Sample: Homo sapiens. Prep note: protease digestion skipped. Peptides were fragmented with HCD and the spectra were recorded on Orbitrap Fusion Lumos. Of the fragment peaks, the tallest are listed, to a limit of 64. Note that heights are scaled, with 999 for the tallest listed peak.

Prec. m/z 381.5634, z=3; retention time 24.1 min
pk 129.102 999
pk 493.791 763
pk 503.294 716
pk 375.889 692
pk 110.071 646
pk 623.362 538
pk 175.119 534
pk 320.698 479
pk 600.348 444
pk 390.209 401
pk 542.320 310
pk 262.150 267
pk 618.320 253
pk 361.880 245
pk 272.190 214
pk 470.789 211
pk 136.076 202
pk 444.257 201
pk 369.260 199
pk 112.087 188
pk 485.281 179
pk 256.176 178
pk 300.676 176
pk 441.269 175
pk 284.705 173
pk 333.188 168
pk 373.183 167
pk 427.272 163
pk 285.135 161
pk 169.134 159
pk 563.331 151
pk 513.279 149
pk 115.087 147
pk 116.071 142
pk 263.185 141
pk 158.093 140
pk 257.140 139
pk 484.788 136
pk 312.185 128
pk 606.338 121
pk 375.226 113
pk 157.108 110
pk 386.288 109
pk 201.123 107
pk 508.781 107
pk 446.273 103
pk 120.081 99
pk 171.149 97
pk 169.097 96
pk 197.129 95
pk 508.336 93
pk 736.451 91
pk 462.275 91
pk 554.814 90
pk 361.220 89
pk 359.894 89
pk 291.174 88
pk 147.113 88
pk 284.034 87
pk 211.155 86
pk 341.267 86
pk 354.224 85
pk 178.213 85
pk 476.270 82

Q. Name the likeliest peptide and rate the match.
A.
1) RVLRDISER-[Amidated] (99%)

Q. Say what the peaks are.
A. immonium R-17 112.087; b(2)-17^2+ 120.081; y(1)-17 157.108; int(IS) 201.123; b(2) 256.176; b(4)^2+ 263.185; b(5)-17^2+ 312.185; b(5)^2+ 320.698; a(3) 341.267; b(3) 369.260; y(3)-17 373.183; parent-17^3+ 375.889; y(3) 390.209; y(7)^2+ 444.257; b(8)-18^2+ 476.270; y(8)-18^2+ 484.788; b(8)^2+ 485.281; y(8)^2+ 493.791; y(4) 503.294; b(4)-17 508.336; y(5) 618.320; b(5)-17 623.362; b(6)-17 736.451

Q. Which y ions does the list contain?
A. y3, y4, y5, y7 and y8.